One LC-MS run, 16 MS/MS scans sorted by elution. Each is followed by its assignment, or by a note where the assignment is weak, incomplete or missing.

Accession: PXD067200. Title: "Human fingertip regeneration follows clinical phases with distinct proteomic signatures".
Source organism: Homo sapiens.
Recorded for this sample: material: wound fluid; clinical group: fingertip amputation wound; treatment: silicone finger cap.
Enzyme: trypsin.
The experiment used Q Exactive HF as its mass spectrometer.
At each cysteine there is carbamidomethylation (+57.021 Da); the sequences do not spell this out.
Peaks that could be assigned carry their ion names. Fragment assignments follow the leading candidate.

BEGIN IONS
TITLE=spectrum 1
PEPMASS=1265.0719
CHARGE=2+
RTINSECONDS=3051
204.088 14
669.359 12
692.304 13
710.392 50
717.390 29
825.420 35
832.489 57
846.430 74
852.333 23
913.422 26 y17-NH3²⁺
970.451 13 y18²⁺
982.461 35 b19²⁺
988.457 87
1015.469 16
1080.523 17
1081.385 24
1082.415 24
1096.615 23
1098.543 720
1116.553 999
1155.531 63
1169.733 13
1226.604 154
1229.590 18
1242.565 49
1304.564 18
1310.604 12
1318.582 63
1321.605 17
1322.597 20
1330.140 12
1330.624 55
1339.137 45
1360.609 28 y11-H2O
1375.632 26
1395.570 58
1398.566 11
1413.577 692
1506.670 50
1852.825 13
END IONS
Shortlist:
#1 M(ox)AGNAEPPPAGAACPQDRRSCSGR | long shot, 30%

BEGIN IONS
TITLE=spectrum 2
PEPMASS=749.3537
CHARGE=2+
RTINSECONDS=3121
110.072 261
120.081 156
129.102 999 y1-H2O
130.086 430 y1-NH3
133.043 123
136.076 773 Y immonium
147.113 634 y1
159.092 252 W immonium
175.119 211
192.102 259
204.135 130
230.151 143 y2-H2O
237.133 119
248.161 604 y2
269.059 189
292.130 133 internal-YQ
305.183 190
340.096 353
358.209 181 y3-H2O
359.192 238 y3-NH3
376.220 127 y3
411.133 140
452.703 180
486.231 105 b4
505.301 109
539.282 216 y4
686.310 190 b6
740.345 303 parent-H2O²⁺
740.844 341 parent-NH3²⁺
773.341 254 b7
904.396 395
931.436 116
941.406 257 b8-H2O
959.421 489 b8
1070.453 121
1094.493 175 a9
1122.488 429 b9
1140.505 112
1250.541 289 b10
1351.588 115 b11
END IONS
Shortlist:
#1 (ac)-SRAEAESWYQTK | toss-up, 55%

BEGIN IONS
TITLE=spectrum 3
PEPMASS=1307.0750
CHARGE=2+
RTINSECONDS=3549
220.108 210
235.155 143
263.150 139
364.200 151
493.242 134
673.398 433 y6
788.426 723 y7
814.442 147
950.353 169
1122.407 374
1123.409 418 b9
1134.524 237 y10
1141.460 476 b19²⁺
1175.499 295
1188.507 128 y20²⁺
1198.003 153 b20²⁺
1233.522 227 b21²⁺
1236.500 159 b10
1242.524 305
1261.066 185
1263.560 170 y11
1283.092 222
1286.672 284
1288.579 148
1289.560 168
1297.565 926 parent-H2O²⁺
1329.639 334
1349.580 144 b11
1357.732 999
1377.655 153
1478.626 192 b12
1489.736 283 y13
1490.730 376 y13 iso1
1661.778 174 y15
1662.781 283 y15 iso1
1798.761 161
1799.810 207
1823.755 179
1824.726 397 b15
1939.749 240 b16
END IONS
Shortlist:
#1 VHKECCHGDLLECADDRADLAK picked at isotope +1 | toss-up, 40%

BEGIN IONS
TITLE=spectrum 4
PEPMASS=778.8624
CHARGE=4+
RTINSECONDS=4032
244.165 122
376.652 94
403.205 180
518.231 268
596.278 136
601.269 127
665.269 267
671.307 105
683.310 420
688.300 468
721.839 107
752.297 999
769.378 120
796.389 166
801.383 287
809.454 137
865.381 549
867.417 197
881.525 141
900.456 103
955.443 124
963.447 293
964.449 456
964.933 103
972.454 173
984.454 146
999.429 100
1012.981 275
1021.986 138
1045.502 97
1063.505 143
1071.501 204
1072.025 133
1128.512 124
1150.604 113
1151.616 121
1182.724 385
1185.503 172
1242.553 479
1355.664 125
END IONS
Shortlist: no reliable match

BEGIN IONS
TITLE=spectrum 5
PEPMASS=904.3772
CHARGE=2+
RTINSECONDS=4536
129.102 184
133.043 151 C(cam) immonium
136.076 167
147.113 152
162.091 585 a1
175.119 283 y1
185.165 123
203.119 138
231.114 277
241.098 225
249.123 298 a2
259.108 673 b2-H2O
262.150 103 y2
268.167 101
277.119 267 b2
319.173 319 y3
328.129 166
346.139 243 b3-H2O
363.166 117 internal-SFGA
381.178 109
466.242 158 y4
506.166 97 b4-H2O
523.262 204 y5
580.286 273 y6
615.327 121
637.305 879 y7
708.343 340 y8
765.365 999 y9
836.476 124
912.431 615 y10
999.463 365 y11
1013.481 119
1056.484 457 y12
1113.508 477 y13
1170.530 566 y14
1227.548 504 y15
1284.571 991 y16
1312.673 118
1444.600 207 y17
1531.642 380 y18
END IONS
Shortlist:
#1 (ac)-FSSCGGGGGSFGAGGGFGSR | likely, 75%

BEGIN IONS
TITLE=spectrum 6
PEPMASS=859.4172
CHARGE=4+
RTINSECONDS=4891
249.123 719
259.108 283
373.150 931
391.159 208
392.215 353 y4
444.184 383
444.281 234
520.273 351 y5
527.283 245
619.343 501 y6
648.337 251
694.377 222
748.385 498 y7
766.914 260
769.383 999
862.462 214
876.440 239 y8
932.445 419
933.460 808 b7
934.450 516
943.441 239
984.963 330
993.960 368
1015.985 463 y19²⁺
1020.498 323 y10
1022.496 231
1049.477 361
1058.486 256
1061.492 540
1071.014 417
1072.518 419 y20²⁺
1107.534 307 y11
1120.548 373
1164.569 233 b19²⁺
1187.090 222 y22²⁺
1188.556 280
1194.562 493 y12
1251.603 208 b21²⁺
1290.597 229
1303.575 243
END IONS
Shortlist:
#1 K(me3)DIENQYETQITQIEHEVSSSGQEVQSSAK | long shot, 35%

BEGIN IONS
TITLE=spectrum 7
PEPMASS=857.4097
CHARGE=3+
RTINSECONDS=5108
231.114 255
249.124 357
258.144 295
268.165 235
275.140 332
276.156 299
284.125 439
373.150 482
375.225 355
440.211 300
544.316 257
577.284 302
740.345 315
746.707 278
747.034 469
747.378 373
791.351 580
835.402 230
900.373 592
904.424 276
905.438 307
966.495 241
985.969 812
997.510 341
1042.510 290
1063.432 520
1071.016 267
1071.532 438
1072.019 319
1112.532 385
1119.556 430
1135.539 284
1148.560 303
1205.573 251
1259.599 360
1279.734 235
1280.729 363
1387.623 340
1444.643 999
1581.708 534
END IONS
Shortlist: none found

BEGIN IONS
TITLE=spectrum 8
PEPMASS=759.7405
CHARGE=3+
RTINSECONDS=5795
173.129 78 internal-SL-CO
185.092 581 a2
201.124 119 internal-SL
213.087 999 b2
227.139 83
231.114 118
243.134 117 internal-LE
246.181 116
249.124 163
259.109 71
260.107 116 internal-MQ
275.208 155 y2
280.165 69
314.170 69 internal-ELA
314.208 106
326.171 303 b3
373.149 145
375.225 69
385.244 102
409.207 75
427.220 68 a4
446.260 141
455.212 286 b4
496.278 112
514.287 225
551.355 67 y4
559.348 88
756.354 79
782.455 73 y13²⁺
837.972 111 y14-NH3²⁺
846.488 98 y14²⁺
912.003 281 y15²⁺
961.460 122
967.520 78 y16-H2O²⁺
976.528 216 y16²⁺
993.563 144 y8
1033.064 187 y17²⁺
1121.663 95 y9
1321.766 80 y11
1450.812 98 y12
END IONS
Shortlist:
#1 (+26)-ADLEMQIESLKEELAYLKK | very likely, 85%
Calculated monoisotopic mass: 2276.1974 Da | Cleavages seen: 11 of 18

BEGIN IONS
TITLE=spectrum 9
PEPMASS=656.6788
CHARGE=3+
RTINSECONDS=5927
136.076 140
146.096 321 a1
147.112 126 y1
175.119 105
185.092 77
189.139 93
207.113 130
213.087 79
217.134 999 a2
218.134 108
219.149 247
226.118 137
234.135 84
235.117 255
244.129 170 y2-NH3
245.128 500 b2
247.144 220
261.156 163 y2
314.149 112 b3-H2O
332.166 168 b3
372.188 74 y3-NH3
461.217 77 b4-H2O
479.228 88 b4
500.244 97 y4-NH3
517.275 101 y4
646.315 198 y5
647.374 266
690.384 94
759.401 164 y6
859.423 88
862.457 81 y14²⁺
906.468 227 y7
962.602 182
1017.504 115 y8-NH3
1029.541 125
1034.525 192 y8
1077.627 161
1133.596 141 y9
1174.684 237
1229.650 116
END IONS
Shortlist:
#1 (+26)-FASFIDKVQFLEQQNK | very likely, 85%
Calculated monoisotopic mass: 1967.0153 Da | Cleavages seen: 11 of 15

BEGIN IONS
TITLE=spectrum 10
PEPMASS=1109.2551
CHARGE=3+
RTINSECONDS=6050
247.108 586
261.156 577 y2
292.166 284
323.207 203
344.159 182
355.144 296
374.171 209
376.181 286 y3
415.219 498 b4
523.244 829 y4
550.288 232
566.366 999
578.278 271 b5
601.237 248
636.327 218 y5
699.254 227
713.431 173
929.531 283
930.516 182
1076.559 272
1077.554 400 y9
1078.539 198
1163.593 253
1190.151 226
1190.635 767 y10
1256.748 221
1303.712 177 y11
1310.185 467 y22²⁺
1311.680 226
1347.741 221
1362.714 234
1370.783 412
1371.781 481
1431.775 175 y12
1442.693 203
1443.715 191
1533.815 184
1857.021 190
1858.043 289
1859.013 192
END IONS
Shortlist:
#1 SIVDYKPNLDLLEQQHQLIQEALIFDNK picked at isotope +1 | very likely, 90%
Calculated monoisotopic mass: 3323.7402 Da | Cleavages seen: 11 of 27

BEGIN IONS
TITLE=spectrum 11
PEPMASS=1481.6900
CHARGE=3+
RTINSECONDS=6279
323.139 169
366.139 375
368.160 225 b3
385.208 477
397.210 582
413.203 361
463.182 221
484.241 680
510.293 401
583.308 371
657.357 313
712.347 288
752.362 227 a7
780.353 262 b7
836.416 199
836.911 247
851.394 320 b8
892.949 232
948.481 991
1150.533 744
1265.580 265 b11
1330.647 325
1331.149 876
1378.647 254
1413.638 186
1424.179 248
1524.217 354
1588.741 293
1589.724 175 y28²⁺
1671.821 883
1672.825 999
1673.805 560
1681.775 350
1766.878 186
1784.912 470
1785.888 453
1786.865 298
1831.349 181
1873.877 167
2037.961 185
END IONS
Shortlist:
#1 GFYPSDIAVEWESNGQP(ox)ENNYKTTPPVLDSDGSFFLYSR | long shot, 10%
#2 GFYPSDIAVEWESNGQPENNYKTTP(ox)PVLDSDGSFFLYSR | long shot, 10%
#3 GFYPSDIAVEWESNGQPENNYKTTPP(ox)VLDSDGSFFLYSR | long shot, 10%

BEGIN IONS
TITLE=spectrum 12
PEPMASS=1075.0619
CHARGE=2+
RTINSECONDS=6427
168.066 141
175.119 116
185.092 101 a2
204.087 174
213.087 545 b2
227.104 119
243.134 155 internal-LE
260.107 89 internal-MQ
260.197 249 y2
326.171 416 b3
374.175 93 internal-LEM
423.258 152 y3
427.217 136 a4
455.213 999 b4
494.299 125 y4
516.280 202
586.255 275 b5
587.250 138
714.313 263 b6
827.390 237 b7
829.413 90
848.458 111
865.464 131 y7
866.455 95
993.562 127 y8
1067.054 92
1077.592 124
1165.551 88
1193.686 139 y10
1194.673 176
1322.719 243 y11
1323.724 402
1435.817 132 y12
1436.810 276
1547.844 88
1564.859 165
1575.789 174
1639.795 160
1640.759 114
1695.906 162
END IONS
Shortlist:
#1 (+26)-ADLEMQIESLKEELAYLK | very likely, 90%
Calculated monoisotopic mass: 2148.1024 Da | Cleavages seen: 12 of 17

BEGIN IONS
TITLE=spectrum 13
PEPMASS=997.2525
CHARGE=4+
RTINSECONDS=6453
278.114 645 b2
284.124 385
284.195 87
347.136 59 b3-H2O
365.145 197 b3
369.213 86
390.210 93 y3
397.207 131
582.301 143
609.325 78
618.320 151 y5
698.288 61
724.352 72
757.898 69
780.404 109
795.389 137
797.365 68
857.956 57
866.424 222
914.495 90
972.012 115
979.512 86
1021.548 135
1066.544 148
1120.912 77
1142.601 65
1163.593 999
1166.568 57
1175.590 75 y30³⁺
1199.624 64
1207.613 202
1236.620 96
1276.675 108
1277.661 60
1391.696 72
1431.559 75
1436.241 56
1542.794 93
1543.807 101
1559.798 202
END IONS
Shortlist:
#1 NYSPYYNTIDDLKDQIVDLTVGNNK(me3)TLLDIDNTR | long shot, 15%
#2 NYSPYYNTIDDLK(me3)DQIVDLTVGNNKTLLDIDNTR | long shot, 15%

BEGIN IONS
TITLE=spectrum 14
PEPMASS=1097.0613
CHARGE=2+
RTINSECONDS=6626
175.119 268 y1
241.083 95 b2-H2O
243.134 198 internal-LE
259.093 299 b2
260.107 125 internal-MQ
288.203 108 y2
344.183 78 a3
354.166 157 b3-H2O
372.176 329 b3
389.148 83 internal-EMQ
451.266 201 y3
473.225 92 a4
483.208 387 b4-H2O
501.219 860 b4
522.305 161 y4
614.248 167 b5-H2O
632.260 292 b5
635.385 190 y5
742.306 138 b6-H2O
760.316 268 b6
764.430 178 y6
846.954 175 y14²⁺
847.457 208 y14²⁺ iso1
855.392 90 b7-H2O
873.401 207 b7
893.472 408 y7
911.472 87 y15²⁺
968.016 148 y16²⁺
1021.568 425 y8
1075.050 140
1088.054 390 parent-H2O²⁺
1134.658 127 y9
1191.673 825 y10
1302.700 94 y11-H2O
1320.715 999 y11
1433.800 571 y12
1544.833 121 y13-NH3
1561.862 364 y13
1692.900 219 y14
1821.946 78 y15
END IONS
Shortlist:
#1 (ac)-TDLEMQIEGLKEELAYLR | very likely, 85%
Calculated monoisotopic mass: 2192.1035 Da | Cleavages seen: 16 of 17

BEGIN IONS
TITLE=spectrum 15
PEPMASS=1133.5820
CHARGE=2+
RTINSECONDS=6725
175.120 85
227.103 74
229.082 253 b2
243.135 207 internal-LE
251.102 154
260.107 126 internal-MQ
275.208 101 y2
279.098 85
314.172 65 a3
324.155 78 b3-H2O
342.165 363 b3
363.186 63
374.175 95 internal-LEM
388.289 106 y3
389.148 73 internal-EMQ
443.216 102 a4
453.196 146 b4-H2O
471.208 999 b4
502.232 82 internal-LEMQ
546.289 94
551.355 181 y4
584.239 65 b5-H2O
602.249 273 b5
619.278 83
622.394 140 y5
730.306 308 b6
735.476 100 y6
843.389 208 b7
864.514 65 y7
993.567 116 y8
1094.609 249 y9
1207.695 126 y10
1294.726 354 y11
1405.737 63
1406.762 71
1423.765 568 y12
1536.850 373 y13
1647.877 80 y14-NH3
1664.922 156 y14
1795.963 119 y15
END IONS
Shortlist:
#1 (ac)-ADLEMQIESLTEELAYLKK | very likely, 90%
Calculated monoisotopic mass: 2265.1450 Da | Cleavages seen: 16 of 18

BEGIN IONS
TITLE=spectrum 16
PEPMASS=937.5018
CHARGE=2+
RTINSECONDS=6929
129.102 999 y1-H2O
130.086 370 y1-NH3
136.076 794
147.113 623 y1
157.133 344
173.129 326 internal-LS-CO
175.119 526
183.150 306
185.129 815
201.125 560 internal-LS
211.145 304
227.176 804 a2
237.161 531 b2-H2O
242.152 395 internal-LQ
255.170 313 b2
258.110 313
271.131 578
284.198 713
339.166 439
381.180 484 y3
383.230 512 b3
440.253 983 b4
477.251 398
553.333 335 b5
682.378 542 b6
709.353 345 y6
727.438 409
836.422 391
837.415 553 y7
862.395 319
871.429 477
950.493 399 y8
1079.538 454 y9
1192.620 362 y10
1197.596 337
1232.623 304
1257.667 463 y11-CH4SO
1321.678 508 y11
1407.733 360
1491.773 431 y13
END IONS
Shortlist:
#1 (ac)-VLQGLEIELQSQLSM(ox)K | very likely, 90%
Calculated monoisotopic mass: 1872.9867 Da | Cleavages seen: 11 of 15